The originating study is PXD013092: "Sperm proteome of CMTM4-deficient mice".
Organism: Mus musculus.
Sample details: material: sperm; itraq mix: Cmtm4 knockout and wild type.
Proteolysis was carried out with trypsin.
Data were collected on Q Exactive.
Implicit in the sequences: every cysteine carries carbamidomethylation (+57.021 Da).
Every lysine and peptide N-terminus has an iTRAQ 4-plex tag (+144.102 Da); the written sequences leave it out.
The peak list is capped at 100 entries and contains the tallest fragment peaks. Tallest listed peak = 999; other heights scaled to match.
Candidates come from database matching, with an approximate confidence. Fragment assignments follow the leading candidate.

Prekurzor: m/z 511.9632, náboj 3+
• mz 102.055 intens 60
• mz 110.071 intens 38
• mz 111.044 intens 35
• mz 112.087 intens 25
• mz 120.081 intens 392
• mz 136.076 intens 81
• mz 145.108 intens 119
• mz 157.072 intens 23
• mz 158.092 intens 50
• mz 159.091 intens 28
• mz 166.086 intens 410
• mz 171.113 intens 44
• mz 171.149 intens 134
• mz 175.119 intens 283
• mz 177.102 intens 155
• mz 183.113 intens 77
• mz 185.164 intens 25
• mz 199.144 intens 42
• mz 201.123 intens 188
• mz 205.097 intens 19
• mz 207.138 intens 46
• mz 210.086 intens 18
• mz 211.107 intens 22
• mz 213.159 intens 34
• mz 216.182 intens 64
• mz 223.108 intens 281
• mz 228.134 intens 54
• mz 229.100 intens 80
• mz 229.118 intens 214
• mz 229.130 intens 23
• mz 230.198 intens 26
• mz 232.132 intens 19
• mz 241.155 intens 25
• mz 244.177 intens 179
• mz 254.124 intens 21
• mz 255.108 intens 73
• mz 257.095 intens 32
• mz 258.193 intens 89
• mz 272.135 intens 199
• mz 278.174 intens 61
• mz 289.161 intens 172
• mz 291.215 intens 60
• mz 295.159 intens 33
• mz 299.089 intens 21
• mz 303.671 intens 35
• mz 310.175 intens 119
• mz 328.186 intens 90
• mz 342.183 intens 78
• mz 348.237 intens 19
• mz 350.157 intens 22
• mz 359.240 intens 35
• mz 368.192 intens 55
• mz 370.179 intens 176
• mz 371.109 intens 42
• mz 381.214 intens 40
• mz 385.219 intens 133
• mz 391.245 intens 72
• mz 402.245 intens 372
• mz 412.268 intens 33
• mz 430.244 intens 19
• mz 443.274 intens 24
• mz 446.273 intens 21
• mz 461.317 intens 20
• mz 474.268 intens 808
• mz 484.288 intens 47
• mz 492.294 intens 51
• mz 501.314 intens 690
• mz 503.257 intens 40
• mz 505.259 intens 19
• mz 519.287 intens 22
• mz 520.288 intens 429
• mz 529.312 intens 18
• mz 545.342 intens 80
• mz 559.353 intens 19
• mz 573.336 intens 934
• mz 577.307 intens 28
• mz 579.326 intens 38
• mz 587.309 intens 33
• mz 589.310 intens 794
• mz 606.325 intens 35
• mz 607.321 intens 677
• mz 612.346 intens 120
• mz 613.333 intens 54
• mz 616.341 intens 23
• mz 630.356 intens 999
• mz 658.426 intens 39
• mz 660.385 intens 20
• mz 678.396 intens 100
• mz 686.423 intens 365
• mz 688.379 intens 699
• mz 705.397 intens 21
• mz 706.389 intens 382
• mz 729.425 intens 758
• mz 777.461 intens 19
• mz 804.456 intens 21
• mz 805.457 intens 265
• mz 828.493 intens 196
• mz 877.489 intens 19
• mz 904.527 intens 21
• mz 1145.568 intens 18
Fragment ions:
- 175.119: y1 +R
- 289.161: y2 +N
- 402.245: y3 +L
- 501.314: y4 +V
- 630.356: y5 +E
- 729.425: y6 +V
- 828.493: y7 +V
- 244.177: b1 +V
- 391.245: b2 +F
- 520.288: b3 +E
- 607.321: b4 +S
- 706.389: b5 +V
- 805.457: b6 +V
- 904.527: b7 +V
- 158.092: y1-NH3
- 272.135: y2-NH3
- 385.219: y3-NH3
- 484.288: y4-NH3
- 612.346: y5-H2O
- 613.333: y5-NH3
- 589.310: b4-H2O
- 688.379: b5-H2O
- 216.182: a1
- 492.294: a3
- 579.326: a4
- 678.396: a5
- 777.461: a6
- 171.149: internal VV-CO
- 185.164: internal VL-CO
- 199.144: internal VV
- 201.123: internal VE-CO
- 211.107: internal VE-H2O
- 213.159: internal VL
- 228.134: internal LN
- 229.118: internal VE
- 310.175: internal VVE-H2O
- 328.186: internal VVE
- 102.055: imm E
- 112.087: imm R-NH3
- 120.081: imm F
- 145.108: tag ion
Best match: VFESVVVEVLNR
ID confidence: 0.99
Modifications: only the fixed ones
Chemical formula: C67[13C]3H116N17[15N]O20
Monoisotopic mass: 1532.8684 Da
Share of listed intensity explained: 65%
Bond coverage: 11 of 11
Protein: Intermembrane lipid transfer protein VPS13A (Vps13a, Q5H8C4)
Location: 2-13
Species: Mus musculus
Observed mass: 1532.868 Da
Stretches of unproven order: none